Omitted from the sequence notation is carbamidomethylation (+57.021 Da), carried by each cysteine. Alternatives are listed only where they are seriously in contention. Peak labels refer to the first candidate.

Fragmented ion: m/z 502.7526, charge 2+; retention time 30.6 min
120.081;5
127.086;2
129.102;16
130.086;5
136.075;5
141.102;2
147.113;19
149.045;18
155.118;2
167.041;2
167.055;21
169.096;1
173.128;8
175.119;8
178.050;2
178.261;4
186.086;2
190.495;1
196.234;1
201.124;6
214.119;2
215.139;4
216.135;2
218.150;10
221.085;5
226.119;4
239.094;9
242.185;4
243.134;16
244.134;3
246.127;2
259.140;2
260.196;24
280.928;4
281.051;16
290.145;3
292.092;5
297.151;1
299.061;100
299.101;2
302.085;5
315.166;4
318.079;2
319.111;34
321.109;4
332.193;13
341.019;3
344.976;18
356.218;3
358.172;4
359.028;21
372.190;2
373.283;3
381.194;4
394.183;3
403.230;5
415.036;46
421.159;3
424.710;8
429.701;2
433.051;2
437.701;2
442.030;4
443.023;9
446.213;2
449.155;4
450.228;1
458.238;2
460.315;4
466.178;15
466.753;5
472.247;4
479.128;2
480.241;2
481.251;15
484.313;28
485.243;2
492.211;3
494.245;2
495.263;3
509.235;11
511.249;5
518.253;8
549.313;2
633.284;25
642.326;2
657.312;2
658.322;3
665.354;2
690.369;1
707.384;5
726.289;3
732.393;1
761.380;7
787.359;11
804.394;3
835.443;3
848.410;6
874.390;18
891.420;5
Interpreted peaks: 175.119 (y1 +R), 290.145 (y2 +D), 403.230 (y3 +I), 518.253 (y4 +D), 633.284 (y5 +D), 761.380 (y6 +K), 381.194 (y6^2), 848.410 (y7 +S), 424.710 (y7^2), 372.190 (y6-18^2), 226.119 (b2-18), 129.102 (a1), 216.135 (a2), 494.245 (prec-17^2)
Interpretation: (carb)-LSKDDIDR [30%]; alternatively LSK(carb)DDIDR [5%]
The site of the modification is ambiguous.

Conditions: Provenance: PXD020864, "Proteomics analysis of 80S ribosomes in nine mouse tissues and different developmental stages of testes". The specimen is from Mus musculus. Experimental condition: material: testis; time: adult; extract: 80S ribosome (monosome) proteins. The digesting enzyme was trypsin. Setup: Orbitrap Fusion Lumos, HCD.